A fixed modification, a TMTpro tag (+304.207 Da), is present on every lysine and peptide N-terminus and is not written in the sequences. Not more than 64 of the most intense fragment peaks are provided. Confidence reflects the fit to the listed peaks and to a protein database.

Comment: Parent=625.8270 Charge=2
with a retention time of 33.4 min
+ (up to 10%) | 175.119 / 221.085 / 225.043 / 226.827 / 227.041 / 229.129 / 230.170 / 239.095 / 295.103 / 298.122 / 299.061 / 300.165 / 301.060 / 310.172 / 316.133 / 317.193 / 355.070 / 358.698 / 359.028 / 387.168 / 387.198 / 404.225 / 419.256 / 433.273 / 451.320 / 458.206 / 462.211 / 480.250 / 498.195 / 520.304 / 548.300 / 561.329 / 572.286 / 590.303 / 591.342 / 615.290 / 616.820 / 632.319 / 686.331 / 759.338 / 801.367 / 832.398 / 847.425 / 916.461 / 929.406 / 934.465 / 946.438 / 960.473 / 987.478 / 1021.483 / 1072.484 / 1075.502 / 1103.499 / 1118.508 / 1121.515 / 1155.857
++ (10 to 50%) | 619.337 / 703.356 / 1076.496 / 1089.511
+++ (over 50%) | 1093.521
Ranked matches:
- NEAPMSAAR [secure]
PTMs: only the fixed ones | Molecular formula: C45[13C]7H88N14[15N]2O17S | Theoretical neutral mass: 1249.6410 Da | Mass error: -1.2 ppm | Matched intensity: 29% | Bond coverage: 6 of 8 | Protein: DNA mismatch repair protein MutS (mutS, Q6MLQ3) | Position in protein: 202-210 | Taxon: Bdellovibrio bacteriovorus | Observed mass: 1249.639 Da
Assignments:
- 619.34: b3
- 703.36: y7
- 175.12: y1
- 548.30: b2
- 632.32: y6
- 615.29: y6-NH3
- 419.26: b1
- 616.82: prec-H2O 2+
- 847.43: b5
- 229.13: y2-NH3
- 832.40: y8
- 298.12: PMS-H2O internal
- 934.47: b6
- 387.17: APMS internal
- 458.21: PMSAA internal
- 686.33: y7-NH3
- 316.13: PMS internal
- 591.34: a3
- 520.30: a2
- 317.19: y3
- 387.20: y4-NH3
- 300.17: y3-NH3
- 404.23: y4

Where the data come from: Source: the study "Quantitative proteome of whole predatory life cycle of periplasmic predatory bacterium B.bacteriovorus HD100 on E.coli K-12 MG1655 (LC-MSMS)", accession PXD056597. This one is from Bdellovibrio bacteriovorus HD100. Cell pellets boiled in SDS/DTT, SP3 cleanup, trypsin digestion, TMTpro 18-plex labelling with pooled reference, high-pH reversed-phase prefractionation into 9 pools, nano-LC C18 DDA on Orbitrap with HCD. Cleavage enzyme: trypsin. The instrument in this experiment was Orbitrap Fusion Lumos.